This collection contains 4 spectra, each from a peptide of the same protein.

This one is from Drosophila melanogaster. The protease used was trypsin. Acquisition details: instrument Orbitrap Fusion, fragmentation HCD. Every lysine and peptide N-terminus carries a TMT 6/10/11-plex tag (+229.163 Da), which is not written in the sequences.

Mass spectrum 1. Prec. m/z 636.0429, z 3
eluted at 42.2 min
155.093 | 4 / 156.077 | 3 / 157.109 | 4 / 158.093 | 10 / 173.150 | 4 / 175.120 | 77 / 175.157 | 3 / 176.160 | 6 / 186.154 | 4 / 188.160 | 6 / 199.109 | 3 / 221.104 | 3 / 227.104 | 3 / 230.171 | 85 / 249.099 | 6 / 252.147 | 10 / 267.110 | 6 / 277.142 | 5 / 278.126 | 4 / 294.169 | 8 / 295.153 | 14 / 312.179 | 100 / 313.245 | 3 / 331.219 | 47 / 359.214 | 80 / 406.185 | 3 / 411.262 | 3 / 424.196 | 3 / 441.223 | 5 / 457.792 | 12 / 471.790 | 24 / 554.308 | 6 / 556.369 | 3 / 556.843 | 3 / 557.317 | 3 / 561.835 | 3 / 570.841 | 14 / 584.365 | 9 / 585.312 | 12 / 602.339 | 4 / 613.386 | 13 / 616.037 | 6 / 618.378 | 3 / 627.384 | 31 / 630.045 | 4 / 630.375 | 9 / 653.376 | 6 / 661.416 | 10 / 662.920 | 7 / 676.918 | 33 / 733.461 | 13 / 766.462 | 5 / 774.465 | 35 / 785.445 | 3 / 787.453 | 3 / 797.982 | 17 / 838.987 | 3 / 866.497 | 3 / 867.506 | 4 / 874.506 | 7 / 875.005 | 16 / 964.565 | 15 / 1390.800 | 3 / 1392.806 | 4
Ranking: {"EPEKPTLVIEHR": "99%"}
Interpreted peaks: y2+ 312.179, cleaved tag 230.171, b1+ 359.214, y1+ 175.120, a1+ 331.219, y11++ 774.465, b8++ 676.918, b7++ 627.384, b4++ 471.790, b10++ 797.982, y8+ 964.565, y2-NH3+ 295.153, b6++ 570.841, b9++ 733.461, b3+ 585.312, y9++ 661.416, y1-NH3+ 158.093, prec-NH3+++ 630.375, internal-PEK 584.365, y2-H2O+ 294.169, y5+ 653.376, internal-EH 267.110, y4+ 554.308, internal-EH-H2O 249.099, y3+ 441.223, y6+ 766.462, y1-H2O+ 157.109, prec-H2O+++ 630.045, y7+ 867.506, y3-NH3+ 424.196, a3+ 557.317, internal-PT 199.109, internal-PTLV 411.262, internal-KPT 556.369, internal-PE 227.104, b6-H2O++ 561.835, b7-H2O++ 618.378

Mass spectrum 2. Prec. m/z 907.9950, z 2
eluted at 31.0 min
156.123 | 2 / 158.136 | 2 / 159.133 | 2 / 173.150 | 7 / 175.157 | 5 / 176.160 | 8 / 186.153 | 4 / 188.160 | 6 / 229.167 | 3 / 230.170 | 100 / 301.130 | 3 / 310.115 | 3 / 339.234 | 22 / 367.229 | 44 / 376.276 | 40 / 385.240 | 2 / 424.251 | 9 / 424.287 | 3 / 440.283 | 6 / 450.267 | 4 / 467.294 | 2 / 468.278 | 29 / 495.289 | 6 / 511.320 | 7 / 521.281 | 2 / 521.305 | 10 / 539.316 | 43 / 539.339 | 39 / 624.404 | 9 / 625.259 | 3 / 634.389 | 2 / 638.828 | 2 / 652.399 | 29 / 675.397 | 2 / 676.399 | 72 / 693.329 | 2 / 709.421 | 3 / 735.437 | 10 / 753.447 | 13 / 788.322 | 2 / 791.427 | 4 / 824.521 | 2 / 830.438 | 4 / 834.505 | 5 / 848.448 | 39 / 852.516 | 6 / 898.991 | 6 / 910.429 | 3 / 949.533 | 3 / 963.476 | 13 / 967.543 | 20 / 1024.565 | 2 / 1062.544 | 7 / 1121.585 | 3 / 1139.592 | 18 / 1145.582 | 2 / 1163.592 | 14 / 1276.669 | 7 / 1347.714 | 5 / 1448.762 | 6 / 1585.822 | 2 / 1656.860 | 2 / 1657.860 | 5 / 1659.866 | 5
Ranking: {"HTAITVDGDHYK": "99%"}
Interpreted peaks: cleaved tag 230.170, y3+ 676.399, b1+ 367.229, b3+ 539.316, y1+ 376.276, y5+ 848.448, y2+ 539.339, b4+ 652.399, b2+ 468.278, a1+ 339.234, b7+ 967.543, b9+ 1139.592, y8+ 1163.592, y6+ 963.476, b5+ 753.447, b5-H2O+ 735.437, b3-H2O+ 521.305, a4+ 624.404, a3+ 511.320, y7+ 1062.544, y11+ 1448.762, a2+ 440.283, prec-H2O++ 898.991, b6+ 852.516, y10+ 1347.714, b6-H2O+ 834.505, y4+ 791.427, b2-H2O+ 450.267, y5-H2O+ 830.438, b9-H2O+ 1121.585, internal-GDH 310.115, internal-HY 301.130, b7-H2O+ 949.533, b10++ 638.828, a6+ 824.521, b4-H2O+ 634.389, y8-H2O+ 1145.582, b8+ 1024.565

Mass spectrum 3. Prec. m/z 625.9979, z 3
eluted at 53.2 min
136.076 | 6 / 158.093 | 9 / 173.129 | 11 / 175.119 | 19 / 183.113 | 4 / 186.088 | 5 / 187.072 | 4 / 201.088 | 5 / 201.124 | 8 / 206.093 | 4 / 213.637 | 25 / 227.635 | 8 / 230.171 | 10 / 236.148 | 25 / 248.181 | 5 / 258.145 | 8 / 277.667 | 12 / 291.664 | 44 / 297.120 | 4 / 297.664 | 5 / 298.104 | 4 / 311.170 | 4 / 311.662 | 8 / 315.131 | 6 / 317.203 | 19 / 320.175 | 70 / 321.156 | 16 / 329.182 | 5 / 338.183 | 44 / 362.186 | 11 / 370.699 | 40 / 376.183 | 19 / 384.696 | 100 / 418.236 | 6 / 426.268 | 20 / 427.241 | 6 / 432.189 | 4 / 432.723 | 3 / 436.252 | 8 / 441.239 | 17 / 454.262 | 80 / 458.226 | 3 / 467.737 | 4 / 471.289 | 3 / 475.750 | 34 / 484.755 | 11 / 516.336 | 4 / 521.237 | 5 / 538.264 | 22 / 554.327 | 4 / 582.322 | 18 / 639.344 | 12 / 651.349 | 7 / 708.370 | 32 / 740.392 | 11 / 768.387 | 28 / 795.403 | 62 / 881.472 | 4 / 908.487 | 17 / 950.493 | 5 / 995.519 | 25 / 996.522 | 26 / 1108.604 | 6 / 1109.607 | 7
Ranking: {"SHQGELSLSGIAEYR": "99%"}
Interpreted peaks: b5++ 384.696, b2+ 454.262, b4++ 320.175, y7+ 795.403, b3++ 291.664, y2+ 338.183, b7-H2O++ 475.750, y6+ 708.370, b5+ 768.387, y9+ M+1 996.522, y9+ 995.519, y4+ 538.264, a2+ 426.268, b1+ 317.203, y1+ 175.119, b5-NH3++ 376.183, b3+ 582.322, b6++ 441.239, y8+ 908.487, y2-NH3+ 321.156, b4+ 639.344, internal-LS-CO 173.129, a5+ 740.392, b7++ 484.755, cleaved tag 230.171, y1-NH3+ 158.093, b2-H2O+ 436.252, b2++ 227.635, internal-LS 201.124, internal-LSG 258.145, b4-NH3++ 311.662, y10+ M+1 1109.607, y5+ 651.349, internal-QGE 315.131, y10+ 1108.604, Y immonium 136.076, b7-H2O+ 950.493, internal-AE 201.088, internal-QG 186.088, y4-NH3+ 521.237, internal-SGIA 329.182, b4-H2O++ 311.170, b6+ 881.472, a3+ 554.327, internal-QGE-H2O 297.120, internal-GE 187.072, internal-LS-H2O 183.113, b6-NH3++ 432.723

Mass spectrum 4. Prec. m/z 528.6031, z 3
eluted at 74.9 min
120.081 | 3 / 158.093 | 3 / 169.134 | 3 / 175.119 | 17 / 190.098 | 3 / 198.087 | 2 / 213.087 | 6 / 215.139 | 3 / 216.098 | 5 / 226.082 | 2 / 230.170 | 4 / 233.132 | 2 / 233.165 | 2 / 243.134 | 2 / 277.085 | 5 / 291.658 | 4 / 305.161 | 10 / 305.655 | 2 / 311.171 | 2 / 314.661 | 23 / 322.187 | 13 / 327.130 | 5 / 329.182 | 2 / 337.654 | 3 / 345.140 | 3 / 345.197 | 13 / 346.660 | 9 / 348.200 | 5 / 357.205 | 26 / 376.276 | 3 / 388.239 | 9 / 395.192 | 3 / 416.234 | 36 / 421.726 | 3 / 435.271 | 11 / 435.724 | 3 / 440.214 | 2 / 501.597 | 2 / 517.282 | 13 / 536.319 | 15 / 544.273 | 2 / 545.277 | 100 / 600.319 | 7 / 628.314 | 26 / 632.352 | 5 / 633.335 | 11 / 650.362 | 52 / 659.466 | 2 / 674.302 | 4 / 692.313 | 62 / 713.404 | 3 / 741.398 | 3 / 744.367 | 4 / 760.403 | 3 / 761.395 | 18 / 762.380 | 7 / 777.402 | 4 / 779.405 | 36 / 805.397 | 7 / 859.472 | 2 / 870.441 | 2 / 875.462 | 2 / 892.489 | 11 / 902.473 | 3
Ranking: {"DAEM(ox)IENTLFR": "99%"}
Interpreted peaks: b3+ 545.277, b4+ 692.313, y5+ 650.362, y6+ 779.405, b2+ 416.234, b4-CH4SO+ 628.314, y6-H2O+ 761.395, y1+ 175.119, y4+ 536.319, a3+ 517.282, y2+ 322.187, b1+ 345.197, y7+ 892.489, y3+ 435.271, y5-NH3+ 633.335, y2-NH3+ 305.161, a2+ 388.239, b5+ 805.397, y6-NH3+ 762.380, internal-EM(ox) 277.085, y5-H2O+ 632.352, internal-NT 216.098, internal-ENT-H2O 327.130, cleaved tag 230.170, b4-H2O+ 674.302, a5+ 777.402, y1-NH3+ 158.093, F immonium 120.081, b5-CH4SO+ 741.398, internal-TL 215.139, internal-ENT 345.140, internal-NTL 329.182, y7-NH3+ 875.462, b6-CH4SO+ 870.441, internal-NT-H2O 198.087, internal-NTL-H2O 311.171, internal-IE 243.134

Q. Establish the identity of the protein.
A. Protein Obscurin (Obsc, A8DYP0).